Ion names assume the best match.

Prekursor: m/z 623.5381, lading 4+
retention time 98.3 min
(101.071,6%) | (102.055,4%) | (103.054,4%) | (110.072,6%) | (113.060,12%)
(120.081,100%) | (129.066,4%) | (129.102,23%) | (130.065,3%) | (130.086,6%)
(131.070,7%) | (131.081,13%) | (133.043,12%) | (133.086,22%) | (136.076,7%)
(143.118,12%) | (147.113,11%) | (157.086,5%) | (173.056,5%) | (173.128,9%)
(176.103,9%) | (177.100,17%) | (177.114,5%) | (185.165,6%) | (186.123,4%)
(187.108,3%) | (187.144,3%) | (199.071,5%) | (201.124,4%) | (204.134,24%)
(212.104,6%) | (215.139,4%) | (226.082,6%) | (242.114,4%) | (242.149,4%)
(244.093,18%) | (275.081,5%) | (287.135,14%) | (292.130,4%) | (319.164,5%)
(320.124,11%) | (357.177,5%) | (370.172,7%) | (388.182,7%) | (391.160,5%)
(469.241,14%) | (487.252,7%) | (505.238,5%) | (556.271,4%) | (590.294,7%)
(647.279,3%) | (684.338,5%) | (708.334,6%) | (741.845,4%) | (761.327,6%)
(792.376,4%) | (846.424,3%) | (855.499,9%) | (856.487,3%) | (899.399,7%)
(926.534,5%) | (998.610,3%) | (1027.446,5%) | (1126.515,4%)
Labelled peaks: 147.113: y1 +K, 204.134: y2 +G, 319.164: y3 +D, 505.238: y4 +W, 899.399: y7 +HQE, 1027.446: y8 +Q, 1126.515: y9 +V, 684.338: y12++ +GAL, 741.845: y13++ +D, 792.376: y14++ +T, 287.135: b2 +(cam)-TQ, 388.182: b3 +T, 487.252: b4 +V, 647.279: b5 +C(cam), 761.327: b6 +N, 129.102: y1-H2O, 130.086: y1-NH3, 186.123: y2-H2O, 187.108: y2-NH3, 370.172: b3-H2O, 469.241: b4-H2O, 131.081: a1, 129.066: int. GA, 173.056: int. DG, 173.128: int. TV-CO, 201.124: int. TV, 242.149: int. GAL, 244.093: int. DGA, 275.081: int. C(cam)N, 357.177: int. DGAL, 101.071: immonium Q, 102.055: immonium E, 110.072: immonium H, 120.081: immonium F, 133.043: immonium C(cam)
Putative IDs:
1) (cam)-TQTVC(cam)NFTDGALVQHQEWDGK 70%

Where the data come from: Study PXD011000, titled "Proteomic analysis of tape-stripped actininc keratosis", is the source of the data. Origin (species): Homo sapiens. Sample details: material: skin stratum corneum (tape strip); clinical group: actinic keratosis lesion. Digest: trypsin. How were the spectra acquired? On Q Exactive, using HCD.